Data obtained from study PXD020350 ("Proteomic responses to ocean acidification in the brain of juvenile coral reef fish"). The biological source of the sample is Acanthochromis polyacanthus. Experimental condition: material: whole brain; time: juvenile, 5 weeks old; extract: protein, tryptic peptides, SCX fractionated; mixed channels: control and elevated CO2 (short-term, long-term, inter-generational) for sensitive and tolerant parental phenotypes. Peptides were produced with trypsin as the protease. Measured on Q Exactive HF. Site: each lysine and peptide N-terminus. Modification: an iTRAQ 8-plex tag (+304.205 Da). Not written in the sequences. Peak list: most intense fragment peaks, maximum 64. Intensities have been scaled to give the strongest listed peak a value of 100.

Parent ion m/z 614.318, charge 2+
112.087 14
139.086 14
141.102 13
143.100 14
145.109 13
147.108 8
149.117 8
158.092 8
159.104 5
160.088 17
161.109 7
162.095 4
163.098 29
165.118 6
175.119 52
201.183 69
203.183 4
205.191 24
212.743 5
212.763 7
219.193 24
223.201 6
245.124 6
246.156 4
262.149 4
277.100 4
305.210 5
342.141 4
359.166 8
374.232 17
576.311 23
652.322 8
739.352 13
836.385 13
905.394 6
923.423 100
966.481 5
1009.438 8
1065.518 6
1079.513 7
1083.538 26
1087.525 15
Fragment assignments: 175.119 = y1, 262.149 = y2, 576.311 = y5, 836.385 = y7, 652.322 = b3, 739.352 = b4, 966.481 = b6, 158.092 = y1-17, 245.124 = y2-17, 359.166 = y3-17, 112.087 = imm R-17, 305.210 = whole tag
Match: SMESINSR
How sure: 0.98
Modified residues: only the fixed ones | Elemental formula: C42[13C]7H86N15[15N]O18S | Theoretical neutral mass: 1226.6232 Da | Explained intensity: 25% | Protein: Large ribosomal subunit protein eL30 (A0A3Q1FHE0) | Organism: Acanthochromis polyacanthus | Precursor neutral mass: 1226.621 Da